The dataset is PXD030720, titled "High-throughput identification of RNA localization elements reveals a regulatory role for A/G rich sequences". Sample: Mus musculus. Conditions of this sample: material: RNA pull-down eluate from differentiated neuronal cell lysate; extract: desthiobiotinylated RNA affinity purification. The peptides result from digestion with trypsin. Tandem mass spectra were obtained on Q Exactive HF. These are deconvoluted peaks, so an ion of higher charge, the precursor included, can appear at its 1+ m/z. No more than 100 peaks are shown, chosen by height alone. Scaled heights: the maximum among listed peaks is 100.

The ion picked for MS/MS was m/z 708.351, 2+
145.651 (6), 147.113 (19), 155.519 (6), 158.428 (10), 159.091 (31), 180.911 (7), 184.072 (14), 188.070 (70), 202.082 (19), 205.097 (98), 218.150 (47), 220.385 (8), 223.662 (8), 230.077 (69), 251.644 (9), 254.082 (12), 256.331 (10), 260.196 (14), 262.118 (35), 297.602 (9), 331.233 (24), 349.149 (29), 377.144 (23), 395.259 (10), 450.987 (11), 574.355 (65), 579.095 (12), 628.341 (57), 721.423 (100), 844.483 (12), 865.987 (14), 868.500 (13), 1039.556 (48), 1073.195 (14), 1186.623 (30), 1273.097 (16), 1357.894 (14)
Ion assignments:
m/z 147.113: y1
m/z 202.082: a2
m/z 205.097: internal-FG
m/z 218.150: y2
m/z 230.077: b2
m/z 262.118: internal-NF
m/z 331.233: y3
m/z 349.149: a3
m/z 377.144: b3
m/z 574.355: y6
m/z 721.423: y7
m/z 1039.556: y10
m/z 1186.623: y11
Possible sequences:
  NDFGNFFGSVIAK | very strong, 99%
Matched intensity: 61%
Protein: C3H1-type domain-containing protein (Zc3h7a, Q3UBH9)
Organism: Mus musculus